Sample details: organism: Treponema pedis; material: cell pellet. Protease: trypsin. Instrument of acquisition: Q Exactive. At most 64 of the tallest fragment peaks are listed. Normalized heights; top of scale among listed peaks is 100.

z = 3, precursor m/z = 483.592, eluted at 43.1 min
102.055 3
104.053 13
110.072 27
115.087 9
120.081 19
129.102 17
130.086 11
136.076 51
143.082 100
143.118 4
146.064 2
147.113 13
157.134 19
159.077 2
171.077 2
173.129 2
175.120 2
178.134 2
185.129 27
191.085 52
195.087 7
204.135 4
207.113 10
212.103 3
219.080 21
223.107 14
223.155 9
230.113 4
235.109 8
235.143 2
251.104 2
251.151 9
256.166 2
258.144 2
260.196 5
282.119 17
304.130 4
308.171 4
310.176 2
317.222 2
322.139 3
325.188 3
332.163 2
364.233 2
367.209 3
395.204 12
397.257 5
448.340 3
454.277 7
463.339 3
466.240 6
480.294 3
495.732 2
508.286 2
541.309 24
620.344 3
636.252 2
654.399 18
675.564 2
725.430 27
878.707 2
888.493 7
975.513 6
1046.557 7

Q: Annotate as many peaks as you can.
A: [(104.05, "immonium M"), (110.07, "immonium H"), (115.09, "int(AA-CO)"), (129.10, "y1-H2O"), (130.09, "y1-NH3"), (136.08, "immonium Y"), (143.08, "int(AA)"), (147.11, "y1"), (157.13, "int(LA-CO)"), (159.08, "int(AS)"), (185.13, "int(LA)"), (191.09, "a2"), (195.09, "int(GH)"), (207.11, "int(YA-CO)"), (212.10, "int(AAS-H2O)"), (219.08, "b2"), (223.11, "int(SY-CO)"), (223.16, "int(HI-CO)"), (230.11, "int(AAS)"), (235.11, "int(YA)"), (251.10, "int(SY)"), (251.15, "int(HI)"), (256.17, "int(LAA)"), (258.14, "int(LSG)"), (260.20, "y2"), (282.12, "int(SGH)"), (304.13, "int(ASY-H2O)"), (308.17, "int(GHI)"), (322.14, "int(ASY)"), (332.16, "b3"), (395.20, "int(LSGH)"), (397.26, "y3"), (454.28, "y4"), (541.31, "y5"), (654.40, "y6"), (725.43, "y7"), (888.49, "y8"), (1046.56, "y10")]

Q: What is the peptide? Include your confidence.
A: SMLAASYALSGHIK
Chance of being right: 0.99
Other contenders: none

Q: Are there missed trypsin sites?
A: Zero.

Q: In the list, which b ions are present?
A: b2 and b3.